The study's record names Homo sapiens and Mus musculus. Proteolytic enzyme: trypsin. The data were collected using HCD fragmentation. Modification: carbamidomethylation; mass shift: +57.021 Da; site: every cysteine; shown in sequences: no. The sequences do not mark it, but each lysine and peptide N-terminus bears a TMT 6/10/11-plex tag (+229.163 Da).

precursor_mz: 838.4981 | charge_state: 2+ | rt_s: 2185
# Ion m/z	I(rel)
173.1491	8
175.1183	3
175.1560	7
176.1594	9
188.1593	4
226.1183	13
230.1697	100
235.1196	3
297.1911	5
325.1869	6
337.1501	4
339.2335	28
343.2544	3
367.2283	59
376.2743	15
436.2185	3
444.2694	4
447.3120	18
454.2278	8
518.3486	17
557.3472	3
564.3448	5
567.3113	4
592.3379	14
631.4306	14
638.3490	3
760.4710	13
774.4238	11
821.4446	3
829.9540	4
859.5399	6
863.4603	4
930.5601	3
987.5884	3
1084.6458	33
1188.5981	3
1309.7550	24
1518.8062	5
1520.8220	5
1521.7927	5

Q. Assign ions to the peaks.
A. y1 +K 376.27 | y2 +A 447.31 | y3 +A 518.35 | y4 +L 631.43 | y5 +E 760.47 | y6 +V 859.54 | y8 +GA 987.59 | y9 +P 1084.65 | y11 +PQ 1309.76 | b1 +H 367.23 | b3 +PQ 592.34 | a1 339.23 | a3 564.34 | internal-PQ 226.12 | internal-PGAV 325.19 | internal-PGAVE 454.23 | internal-PGAVEL 567.31 | whole tag 230.17

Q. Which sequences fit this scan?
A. {"HPQPGAVELAAK": 0.99}

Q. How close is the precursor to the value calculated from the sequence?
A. By calculation the m/z is 838.4984, which means an error of -0.4 ppm.

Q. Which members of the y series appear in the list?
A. y1, y2, y3, y4, y5, y6, y8, y9 and y11.

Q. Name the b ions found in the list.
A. b1 and b3.